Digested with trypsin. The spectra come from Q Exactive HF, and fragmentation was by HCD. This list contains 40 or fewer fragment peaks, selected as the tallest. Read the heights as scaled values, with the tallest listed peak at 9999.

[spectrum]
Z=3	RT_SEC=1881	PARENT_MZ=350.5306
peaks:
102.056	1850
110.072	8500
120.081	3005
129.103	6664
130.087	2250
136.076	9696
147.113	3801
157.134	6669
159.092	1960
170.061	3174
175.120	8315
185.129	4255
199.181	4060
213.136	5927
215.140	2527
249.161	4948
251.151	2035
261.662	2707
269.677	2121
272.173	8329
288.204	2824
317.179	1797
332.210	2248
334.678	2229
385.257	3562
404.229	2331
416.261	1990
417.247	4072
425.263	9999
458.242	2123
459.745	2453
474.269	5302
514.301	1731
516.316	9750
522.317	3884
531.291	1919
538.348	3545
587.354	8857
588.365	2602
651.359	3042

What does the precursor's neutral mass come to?
1048.570 Da, which is the difference m/z − 1.00728 multiplied by 3.

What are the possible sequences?
IEGVEHLPR
Confidence in the match: 0.99

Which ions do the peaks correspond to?
110.072 imm(H) | 272.173 y2 | 175.120 y1 | 522.317 y4 | 385.257 y3 | 651.359 y5 | 261.662 y4(2+) | 215.140 a2 | 459.745 y8-H2O(2+) | 404.229 y7(2+) | 102.056 imm(E) | 317.179 y5-H2O(2+)

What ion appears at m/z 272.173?
The ion y2 gives the peak at m/z 272.173; it corresponds to the last 2 residues (PR), charge 1+.

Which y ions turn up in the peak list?
y1, y2, y3, y4, y5 and y7.